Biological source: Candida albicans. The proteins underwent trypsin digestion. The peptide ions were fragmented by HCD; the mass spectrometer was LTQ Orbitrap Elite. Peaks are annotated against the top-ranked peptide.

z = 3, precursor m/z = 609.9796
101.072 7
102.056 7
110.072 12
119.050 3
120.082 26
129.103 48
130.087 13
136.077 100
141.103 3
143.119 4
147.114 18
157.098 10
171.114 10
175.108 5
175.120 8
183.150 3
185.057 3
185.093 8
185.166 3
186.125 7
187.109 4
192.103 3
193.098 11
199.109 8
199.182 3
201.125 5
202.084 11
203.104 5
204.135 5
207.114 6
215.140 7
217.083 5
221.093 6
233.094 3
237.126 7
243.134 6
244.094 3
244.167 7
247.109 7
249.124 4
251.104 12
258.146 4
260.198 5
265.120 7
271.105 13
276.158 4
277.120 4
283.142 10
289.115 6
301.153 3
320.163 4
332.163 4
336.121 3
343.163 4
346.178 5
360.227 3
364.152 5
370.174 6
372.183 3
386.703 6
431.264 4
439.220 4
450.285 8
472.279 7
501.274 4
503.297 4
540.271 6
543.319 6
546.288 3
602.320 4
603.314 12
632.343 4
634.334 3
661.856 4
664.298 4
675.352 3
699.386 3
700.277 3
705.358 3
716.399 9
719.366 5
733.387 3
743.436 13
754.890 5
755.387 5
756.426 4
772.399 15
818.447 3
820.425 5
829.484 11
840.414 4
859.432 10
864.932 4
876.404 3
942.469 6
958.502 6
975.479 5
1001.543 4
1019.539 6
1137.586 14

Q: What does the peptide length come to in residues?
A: 17 amino acid residues.

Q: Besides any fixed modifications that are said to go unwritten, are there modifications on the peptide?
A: Yes. Mods: deamidation on N5.

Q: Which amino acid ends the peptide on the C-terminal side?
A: It is lysine (K).

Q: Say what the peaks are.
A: y1 +K = 147.11; y2 +E = 276.16; y3 +Y = 439.22; y4 +T = 540.27; y7 +SNV = 840.41; y10 +PSI = 1137.59; y12^2 +GK = 661.86; y13^2 +N[+0.9840] = 719.37; y14^2 +A = 754.89; y16^2 +GY = 864.93; b2 +VG = 157.10; b3 +Y = 320.16; b7^2 = 346.18; y1-NH3 = 130.09; y2-H2O = 258.15; a2 = 129.10; int(AN[+0.9840]G) = 244.09; int(N[+0.9840]GK) = 301.15; E immonium = 102.06; Y immonium = 136.08; y14^2+i = 755.39

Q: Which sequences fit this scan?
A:
- VGYAN[+0.9840]GKPSISNVTYEK 99%

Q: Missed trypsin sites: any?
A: No, none.